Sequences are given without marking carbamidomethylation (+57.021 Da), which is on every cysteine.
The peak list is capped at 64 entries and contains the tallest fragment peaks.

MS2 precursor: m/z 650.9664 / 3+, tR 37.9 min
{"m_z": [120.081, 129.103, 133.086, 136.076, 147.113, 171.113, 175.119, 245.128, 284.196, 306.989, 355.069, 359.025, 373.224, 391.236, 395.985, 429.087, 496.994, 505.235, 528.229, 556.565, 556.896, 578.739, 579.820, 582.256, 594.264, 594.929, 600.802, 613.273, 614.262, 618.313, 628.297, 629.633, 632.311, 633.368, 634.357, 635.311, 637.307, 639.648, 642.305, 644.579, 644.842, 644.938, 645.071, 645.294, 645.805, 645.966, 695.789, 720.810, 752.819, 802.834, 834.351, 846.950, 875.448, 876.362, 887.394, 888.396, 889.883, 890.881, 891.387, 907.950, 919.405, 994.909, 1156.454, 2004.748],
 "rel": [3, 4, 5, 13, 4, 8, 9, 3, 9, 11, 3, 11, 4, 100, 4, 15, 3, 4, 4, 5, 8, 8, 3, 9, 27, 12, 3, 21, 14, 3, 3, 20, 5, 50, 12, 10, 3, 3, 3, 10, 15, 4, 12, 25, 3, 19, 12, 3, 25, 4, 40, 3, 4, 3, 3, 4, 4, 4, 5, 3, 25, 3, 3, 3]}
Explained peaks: y14++ (834.351), y15+++ (594.264), precursor-NH3+++ (645.294), y16++ (919.405), y13++ (752.819), y16+++ (613.273), precursor-CH4SO+++ (629.633), y11++ (614.262), Imm-Y (136.076), y12++ (695.789), b3 (284.196), y1 (175.119), b2 (171.113), y14+++ iso1 (556.896), y10++ (578.739), y15++ iso1 (891.387), y14+++ (556.565), y15++ (890.881), y5 (505.235), y16-CH4SO++ (887.394), y6 (642.305)
Sequence: IGLYNYAHEM(+15.99)THGASDR
P(correct): 0.99
Mods: oxidation on M10
Calculated monoisotopic mass: 1949.8690 Da
Precursor mass error: +4.3 ppm
Explained intensity: 43%
From protein: Nck-associated protein 1 (NCKAP1, Q9Y2A7)
Protein positions: 157-173
Organism: Homo sapiens
Precursor neutral mass: 1949.877 Da

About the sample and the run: The origin of the sample is Homo sapiens. The spectra were recorded with HCD fragmentation.